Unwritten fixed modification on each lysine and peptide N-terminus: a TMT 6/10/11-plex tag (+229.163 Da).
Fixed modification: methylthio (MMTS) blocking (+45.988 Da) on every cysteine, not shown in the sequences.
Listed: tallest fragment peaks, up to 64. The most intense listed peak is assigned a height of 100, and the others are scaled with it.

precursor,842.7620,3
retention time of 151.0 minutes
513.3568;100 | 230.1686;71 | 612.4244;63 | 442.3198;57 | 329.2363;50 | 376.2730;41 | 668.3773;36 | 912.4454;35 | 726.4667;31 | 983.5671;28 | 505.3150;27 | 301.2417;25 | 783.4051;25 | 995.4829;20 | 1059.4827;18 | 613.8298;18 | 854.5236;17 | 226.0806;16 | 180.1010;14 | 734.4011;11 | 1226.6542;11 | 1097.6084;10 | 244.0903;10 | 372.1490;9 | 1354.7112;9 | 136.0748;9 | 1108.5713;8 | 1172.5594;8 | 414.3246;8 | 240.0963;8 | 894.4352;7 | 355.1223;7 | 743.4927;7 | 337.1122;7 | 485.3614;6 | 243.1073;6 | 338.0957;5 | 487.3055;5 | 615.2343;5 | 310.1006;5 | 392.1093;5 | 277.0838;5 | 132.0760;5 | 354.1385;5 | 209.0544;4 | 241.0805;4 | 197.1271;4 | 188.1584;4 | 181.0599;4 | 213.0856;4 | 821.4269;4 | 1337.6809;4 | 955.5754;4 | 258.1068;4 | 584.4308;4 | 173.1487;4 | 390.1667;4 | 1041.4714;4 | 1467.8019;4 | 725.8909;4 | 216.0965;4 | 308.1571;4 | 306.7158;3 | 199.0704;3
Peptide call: VLAVNQENEQLM(+15.99)EDYEK
Confidence: 99%
Not ruled out: n/a
PTMs: oxidation on M12; Share of listed intensity explained: 87%; Bonds covered: 16 of 16; Order not fixed by the main ion series: none
Assigned peaks:
b3 513.3568
whole tag 230.1686
b4 612.4244
b2 442.3198
b1 329.2363
y1 376.2730
y3 668.3773
y5 912.4454
b5 726.4667
b7 983.5671
y2 505.3150
a1 301.2417
y4 783.4051
y6-CH4SO 995.4829
y6 1059.4827
b6 854.5236
int EN-H2O 226.0806
b9 1226.6542
b8 1097.6084
int EN 244.0903
int NQE 372.1490
b10 1354.7112
Y immonium 136.0748
y7-CH4SO 1108.5713
y7 1172.5594
a2 414.3246
int QE-H2O 240.0963
y5-H2O 894.4352
a3 485.3614
int NQ 243.1073
y2-H2O 487.3055
int M(+15.99)ED 392.1093
int M(+15.99)E 277.0838
int NQE-H2O 354.1385
parent-CH4SO^3 821.4269
b10-NH3 1337.6809
a7 955.5754
int QE 258.1068
a4 584.4308
int LM(+15.99)E 390.1667
y6-H2O 1041.4714
b11 1467.8019
int EN-CO 216.0965

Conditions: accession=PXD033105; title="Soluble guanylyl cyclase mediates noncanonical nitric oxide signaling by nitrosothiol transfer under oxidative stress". The study covers Mus musculus and Rattus norvegicus. The peptides result from digestion with trypsin. Spectrometer: Q Exactive HF.